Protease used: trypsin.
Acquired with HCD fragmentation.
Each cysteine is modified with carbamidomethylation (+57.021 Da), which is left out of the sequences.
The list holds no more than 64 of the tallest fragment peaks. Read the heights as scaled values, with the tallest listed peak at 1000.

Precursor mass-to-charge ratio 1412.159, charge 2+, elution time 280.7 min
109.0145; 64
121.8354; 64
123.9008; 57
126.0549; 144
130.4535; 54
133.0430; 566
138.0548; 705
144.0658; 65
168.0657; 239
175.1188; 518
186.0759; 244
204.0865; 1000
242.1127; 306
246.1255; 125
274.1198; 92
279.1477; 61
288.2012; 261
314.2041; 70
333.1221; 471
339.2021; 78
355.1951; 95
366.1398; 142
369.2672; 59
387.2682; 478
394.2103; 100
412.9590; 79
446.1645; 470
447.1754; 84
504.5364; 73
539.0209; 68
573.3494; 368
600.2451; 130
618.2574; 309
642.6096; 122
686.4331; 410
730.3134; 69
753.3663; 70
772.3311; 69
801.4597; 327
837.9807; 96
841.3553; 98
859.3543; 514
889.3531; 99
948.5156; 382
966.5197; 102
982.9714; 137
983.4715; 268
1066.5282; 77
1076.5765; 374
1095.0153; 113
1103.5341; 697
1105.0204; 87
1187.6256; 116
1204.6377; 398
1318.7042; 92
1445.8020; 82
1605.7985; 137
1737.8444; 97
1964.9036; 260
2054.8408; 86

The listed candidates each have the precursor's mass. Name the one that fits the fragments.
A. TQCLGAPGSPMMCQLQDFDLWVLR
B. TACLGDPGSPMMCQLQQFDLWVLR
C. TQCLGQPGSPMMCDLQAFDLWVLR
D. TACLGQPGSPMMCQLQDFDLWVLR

TACLGDPGSPMMCQLQQFDLWVLR, option B.

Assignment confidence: confident, 99%
Assignments: Imm-C(cam) (133.0430) | y1 (175.1188) | internal-PGS (242.1127) | internal-CL-CO (246.1255) | internal-CL (274.1198) | y2 (288.2012) | b3 (333.1221) | y3 (387.2682) | internal-SPMM (447.1754) | y4 (573.3494) | b6-H2O (600.2451) | b6 (618.2574) | y5 (686.4331) | b8 (772.3311) | y6 (801.4597) | b9-H2O (841.3553) | b9 (859.3543) | y7 (948.5156) | y15(2+) (982.9714) | y15(2+) 13C (983.4715) | y8 (1076.5765) | y18-NH3(2+) (1095.0153) | y18(2+) (1103.5341) | y9-NH3 (1187.6256) | y9 (1204.6377) | y11 (1445.8020) | y12 (1605.7985)